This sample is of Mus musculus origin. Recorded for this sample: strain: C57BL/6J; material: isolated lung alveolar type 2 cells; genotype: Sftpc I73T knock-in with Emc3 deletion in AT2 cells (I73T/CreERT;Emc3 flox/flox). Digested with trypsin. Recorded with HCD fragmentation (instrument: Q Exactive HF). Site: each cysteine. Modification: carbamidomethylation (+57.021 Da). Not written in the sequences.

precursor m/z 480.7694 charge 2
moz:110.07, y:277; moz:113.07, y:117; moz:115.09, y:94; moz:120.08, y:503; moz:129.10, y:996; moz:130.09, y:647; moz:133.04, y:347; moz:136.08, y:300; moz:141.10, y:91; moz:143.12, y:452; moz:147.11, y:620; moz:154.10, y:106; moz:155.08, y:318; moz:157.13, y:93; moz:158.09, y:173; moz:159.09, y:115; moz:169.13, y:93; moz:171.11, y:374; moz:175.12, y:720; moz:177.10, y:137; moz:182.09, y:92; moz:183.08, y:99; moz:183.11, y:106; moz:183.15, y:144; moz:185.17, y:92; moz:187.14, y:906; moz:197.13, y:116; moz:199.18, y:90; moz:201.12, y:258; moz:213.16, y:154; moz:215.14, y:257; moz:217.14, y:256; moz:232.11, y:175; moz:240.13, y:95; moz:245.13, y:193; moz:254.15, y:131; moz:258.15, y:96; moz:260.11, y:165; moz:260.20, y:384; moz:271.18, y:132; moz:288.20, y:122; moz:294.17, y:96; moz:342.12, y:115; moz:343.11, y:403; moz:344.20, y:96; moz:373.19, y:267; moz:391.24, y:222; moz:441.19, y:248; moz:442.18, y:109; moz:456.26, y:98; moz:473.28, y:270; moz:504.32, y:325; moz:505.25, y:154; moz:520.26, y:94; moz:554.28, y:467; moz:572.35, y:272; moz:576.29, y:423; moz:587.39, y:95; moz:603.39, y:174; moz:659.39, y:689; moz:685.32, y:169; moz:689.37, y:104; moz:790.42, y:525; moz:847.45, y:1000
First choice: IGMSVNALR
Probability: 99%
Could also be: none found
Modifications: none
Calculated mass: 959.5222 Da
Backbone bonds with an ion: 7 of 8
Protein: Transcription elongation factor A protein 1 (Tcea1, P10711)
Location: 46-54
Residues whose order the peaks leave open: N6-A7
Fragment annotation: y8 = 847.45 | y1 = 175.12 | y6 = 659.39 | y7 = 790.42 | a2 = 143.12 | b2 = 171.11 | y5 = 572.35 | y4 = 473.28 | y1-NH3 = 158.09 | y2-NH3 = 271.18 | y2 = 288.20 | y4-NH3 = 456.26